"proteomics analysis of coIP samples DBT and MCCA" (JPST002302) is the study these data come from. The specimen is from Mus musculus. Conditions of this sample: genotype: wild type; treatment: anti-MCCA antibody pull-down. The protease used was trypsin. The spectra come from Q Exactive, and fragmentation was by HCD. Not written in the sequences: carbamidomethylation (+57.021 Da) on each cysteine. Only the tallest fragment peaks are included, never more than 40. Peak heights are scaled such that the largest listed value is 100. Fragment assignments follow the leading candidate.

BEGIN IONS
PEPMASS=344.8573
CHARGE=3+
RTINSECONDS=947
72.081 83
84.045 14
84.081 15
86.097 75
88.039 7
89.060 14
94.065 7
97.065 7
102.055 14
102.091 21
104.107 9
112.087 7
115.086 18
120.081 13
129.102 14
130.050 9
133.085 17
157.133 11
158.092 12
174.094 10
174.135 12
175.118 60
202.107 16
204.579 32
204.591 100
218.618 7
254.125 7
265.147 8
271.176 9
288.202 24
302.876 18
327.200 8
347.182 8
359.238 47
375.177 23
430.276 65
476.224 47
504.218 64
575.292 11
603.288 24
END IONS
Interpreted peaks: {"imm(V)": 72.081, "imm(L/I)": 86.097, "y_4": 430.276, "b_3": 504.218, "y_1": 175.118, "a_3": 476.224, "y_3": 359.238, "b_4": 603.288, "y_2": 288.202, "b_2": 375.177, "imm(E-H2O)": 84.045, "imm(E)": 102.055, "y_1-NH3": 158.092, "a_4": 575.292, "y_2-NH3": 271.176, "a_2": 347.182, "imm(R-NH3)": 112.087}
ID: RW(diox)EVAALR, highly likely, 90%
Mods: dioxidation on W2; Elemental formula: C45H73N15O13; Monoisotopic mass: 1031.5512 Da; Bonds covered: 6 of 7; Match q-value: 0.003; Species: Mus musculus; Observed mass: 1031.550 Da